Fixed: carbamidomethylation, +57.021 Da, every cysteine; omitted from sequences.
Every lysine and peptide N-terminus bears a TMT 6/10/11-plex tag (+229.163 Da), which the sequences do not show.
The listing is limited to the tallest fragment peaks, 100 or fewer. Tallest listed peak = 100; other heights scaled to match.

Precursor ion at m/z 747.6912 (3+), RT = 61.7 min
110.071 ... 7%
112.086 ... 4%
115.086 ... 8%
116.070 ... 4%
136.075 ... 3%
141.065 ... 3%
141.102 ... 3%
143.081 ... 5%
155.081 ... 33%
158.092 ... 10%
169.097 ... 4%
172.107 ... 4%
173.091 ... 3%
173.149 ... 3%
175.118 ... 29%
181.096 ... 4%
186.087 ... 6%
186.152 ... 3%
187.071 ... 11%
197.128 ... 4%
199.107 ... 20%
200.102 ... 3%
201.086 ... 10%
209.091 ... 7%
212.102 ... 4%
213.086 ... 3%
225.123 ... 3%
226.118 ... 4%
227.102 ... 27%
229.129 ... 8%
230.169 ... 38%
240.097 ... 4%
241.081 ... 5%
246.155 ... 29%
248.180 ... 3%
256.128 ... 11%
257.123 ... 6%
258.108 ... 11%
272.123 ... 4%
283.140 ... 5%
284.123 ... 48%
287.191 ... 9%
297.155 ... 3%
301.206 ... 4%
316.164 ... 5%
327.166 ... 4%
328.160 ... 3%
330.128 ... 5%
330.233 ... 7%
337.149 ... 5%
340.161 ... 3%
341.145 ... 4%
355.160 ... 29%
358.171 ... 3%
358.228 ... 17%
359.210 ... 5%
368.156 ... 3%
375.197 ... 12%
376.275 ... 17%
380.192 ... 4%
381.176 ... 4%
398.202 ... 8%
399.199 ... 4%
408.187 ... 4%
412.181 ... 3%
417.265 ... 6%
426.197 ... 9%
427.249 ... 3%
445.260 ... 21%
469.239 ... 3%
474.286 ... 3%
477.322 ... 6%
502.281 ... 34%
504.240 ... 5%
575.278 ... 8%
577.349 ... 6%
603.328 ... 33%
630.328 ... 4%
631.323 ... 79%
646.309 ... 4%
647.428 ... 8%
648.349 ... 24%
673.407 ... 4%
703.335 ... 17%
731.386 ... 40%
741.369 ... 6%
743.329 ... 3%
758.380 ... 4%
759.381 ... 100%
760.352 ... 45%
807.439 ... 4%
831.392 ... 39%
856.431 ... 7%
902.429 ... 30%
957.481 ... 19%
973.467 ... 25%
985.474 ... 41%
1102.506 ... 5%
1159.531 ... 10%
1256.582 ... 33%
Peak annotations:
175.12 y1
246.16 y2
375.20 y3
504.24 y4
575.28 y5
646.31 y6
703.34 y7
760.35 y8
831.39 y9
902.43 y10
973.47 y11
1102.51 y12
1159.53 y13
1256.58 y14
287.19 b1
358.23 b2
445.26 b3
502.28 b4
631.32 b5
759.38 b6
856.43 b7
985.47 b8
158.09 y1-NH3
229.13 y2-NH3
358.17 y3-NH3
743.33 y8-NH3
427.25 b3-H2O
741.37 b6-H2O
330.23 a2
417.27 a3
474.29 a4
603.33 a5
731.39 a6
957.48 a8
115.09 internal AA-CO
143.08 internal AA
155.08 internal PG
173.09 internal EA-CO
186.09 internal AGG
187.07 internal GE
199.11 internal PE-CO
200.10 internal AAG
201.09 internal EA
209.09 internal PE-H2O
226.12 internal QP
227.10 internal PE
240.10 internal EQ-H2O
257.12 internal AAGG
258.11 internal EQ
272.12 internal EAA
284.12 internal EPG
330.13 internal AEE
337.15 internal EQP-H2O
355.16 internal EQP
381.18 internal PEPG
412.18 internal GEQP
426.20 internal PGEAA
112.09 Imm-R-NH3
230.17 whole tag
Peptide matches:
* GASGEQPEPGEAAAGGAAEEAR	almost certain
Molecular formula: C88[13C]4H146N27[15N]O37 | Mass error: +0.4 ppm | Intensity explained: 83% | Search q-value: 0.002 | Organism: Homo sapiens | Precursor neutral mass: 2240.052 Da | Termini: one end was not made by the enzyme

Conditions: Species sampled: Homo sapiens. The sample: strain: KKU-055; material: biliary tract cancer cells; extract: whole proteome. The enzyme used for digestion was trypsin. Mass spectrometer: Q Exactive.